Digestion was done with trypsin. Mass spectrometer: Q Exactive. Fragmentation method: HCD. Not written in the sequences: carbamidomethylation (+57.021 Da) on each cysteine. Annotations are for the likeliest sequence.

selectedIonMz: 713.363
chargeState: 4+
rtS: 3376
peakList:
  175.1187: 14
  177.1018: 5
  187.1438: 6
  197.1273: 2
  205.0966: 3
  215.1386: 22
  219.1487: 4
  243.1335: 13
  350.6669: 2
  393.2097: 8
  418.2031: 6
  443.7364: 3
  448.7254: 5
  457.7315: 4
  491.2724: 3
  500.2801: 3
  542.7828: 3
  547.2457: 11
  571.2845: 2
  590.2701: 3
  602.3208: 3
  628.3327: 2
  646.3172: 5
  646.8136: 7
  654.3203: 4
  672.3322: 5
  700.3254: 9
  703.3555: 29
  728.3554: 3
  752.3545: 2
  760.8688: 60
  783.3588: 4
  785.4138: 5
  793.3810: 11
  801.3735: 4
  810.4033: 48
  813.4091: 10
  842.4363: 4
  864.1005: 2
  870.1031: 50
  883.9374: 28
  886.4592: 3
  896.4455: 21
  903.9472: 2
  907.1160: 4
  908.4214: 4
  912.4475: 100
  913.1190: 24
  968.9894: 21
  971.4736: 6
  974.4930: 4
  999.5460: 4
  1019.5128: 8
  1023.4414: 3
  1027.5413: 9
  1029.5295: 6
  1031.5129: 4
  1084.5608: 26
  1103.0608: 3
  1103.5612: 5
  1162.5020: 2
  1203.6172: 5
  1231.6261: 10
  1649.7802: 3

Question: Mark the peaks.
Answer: 175.1187: y1 +R | 418.2031: y3 +QD | 547.2457: y4 +E | 646.3172: y5 +V | 793.3810: y6 +F | 1023.4414: y8 +DD | 590.2701: y9^2 +R | 646.8136: y10^2 +L | 703.3555: y11^2 +L | 760.8688: y12^2 +D | 810.4033: y13^2 +V | 883.9374: y14^2 +F | 912.4475: y15^2 +G | 968.9894: y16^2 +L | 1019.5128: y17^2 +T | 870.1031: y22^3 | 913.1190: y23^3 +E | 243.1335: b2 +LE | 700.3254: b6 | 350.6669: b6^2 | 813.4091: b7 +I | 457.7315: b8^2 +T | 1027.5413: b9 +L | 1084.5608: b10 +G | 542.7828: b10^2 | 1231.6261: b11 +F | 1029.5295: b18^2 | 1103.0608: b19^2 +F | 1162.5020: y9-NH3 | 752.3545: y12-NH3^2 | 896.4455: b8-H2O | 448.7254: b8-H2O^2 | 215.1386: a2 | 672.3322: a6 | 785.4138: a7 | 999.5460: a9 | 177.1018: internal GF-CO | 205.0966: internal GF | 1103.5612: b19^2 isotope

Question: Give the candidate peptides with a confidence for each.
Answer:
1) LEGERDITLGFVDLLRDDFVEQDR - 99%

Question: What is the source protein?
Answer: Ribulose bisphosphate carboxylase large chain (rbcL, Q3C1J4, Nicotiana sylvestris), residues 335 to 358 (other genes whose proteins hold it: 1).

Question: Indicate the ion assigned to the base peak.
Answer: What appears at m/z 912.4475 is y15^2, namely the last 15 residues (GFVDLLRDDFVEQDR), charge 2+.

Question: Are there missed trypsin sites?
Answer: The sequence shows 2: after R5 and R16.

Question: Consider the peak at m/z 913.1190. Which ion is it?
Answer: You are looking at y23^3 at m/z 913.1190, which corresponds to the last 23 residues (EGERDITLGFVDLLRDDFVEQDR), charge 3+.